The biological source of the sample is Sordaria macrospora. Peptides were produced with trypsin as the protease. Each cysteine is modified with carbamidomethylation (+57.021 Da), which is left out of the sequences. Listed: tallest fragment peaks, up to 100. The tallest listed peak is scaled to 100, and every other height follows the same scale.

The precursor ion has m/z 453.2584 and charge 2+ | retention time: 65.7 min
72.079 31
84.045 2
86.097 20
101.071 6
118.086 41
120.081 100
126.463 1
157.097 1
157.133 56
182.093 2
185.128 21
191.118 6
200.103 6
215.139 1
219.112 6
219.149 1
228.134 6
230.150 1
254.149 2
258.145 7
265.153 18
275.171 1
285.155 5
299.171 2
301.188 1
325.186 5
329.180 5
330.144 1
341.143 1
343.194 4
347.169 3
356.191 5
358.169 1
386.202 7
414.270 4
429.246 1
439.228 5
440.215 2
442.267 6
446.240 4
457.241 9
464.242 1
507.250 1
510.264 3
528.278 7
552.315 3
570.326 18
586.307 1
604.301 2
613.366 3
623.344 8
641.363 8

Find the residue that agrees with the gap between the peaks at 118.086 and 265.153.
For a gap of 147.067, the match is phenylalanine (F), with residue mass 147.068.

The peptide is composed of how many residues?
It has 9 residues.

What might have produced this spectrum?
1. AITGVQAFV, 99%

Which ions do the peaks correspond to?
118.086: y1+; 265.153: y2+; 185.128: b2+; 343.194: b4+; 442.267: b5+; 570.326: b6+; 641.363: b7+; 446.240: y4-H2O+; 325.186: b4-H2O+; 552.315: b6-H2O+; 157.133: a2+; 414.270: a5+; 613.366: a7+; 157.097: int. GV; 191.118: int. AF-CO; 200.103: int. QA; 215.139: int. IT; 219.112: int. AF; 228.134: int. VQ; 258.145: int. TGV; 285.155: int. GVQ; 299.171: int. VQA; 347.169: int. QAF; 356.191: int. GVQA; 386.202: int. TGVQ; 72.079: immonium V; 84.045: immonium Q-NH3; 86.097: immonium L/I; 101.071: immonium Q; 120.081: immonium F

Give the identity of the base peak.
Peak at m/z 120.081, assigned immonium F: the immonium ion of phenylalanine.